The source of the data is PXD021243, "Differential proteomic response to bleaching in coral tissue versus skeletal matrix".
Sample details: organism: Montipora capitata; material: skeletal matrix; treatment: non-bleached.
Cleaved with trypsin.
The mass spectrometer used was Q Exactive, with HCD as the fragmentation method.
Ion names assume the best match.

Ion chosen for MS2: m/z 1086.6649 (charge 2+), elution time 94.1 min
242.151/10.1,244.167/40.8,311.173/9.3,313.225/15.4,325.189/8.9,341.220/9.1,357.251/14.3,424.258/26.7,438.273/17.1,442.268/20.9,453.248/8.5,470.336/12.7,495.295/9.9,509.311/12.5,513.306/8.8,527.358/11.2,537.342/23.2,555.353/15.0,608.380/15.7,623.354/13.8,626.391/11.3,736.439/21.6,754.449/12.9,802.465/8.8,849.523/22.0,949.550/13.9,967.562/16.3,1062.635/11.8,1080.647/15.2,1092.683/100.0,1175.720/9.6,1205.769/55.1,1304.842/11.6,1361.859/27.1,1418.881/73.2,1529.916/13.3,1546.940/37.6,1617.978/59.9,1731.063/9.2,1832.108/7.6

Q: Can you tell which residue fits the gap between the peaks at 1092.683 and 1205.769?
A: Here the gap is 113.086, a match for leucine or isoleucine (L/I) with its residue mass of 113.084.

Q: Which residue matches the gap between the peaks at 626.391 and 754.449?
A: For a gap of 128.058, the match is glutamine (Q), with residue mass 128.059.

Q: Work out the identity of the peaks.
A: {"242.151": "internal IQ", "244.167": "y2", "313.225": "a4", "325.189": "internal LPN", "341.220": "b4", "357.251": "y3", "424.258": "b5-H2O", "438.273": "internal LPNI", "442.268": "b5", "453.248": "internal PNIQ", "470.336": "y4", "527.358": "a6", "537.342": "b6-H2O", "555.353": "b6", "608.380": "b7-H2O", "623.354": "internal PNIQAV", "626.391": "b7", "736.439": "b8-H2O", "754.449": "b8", "949.550": "b11-H2O", "967.562": "b11", "1062.635": "b12-H2O", "1080.647": "b12", "1092.683": "y10", "1205.769": "y11", "1304.842": "y12", "1361.859": "y13", "1418.881": "y14", "1529.916": "y15-NH3", "1546.940": "y15", "1617.978": "y16", "1731.063": "y17", "1832.108": "y18"}

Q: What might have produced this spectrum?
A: LGGITIAQGGVLPNIQAVLLPK, 0.99

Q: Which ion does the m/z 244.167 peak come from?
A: m/z 244.167 is y2: the last 2 residues (PK), charge 1+.

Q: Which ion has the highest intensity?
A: The signal at m/z 1092.683 corresponds to y10, namely the last 10 residues (PNIQAVLLPK), charge 1+.

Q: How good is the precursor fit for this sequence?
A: Calculated m/z 1086.6594 implies an error of +5.1 ppm.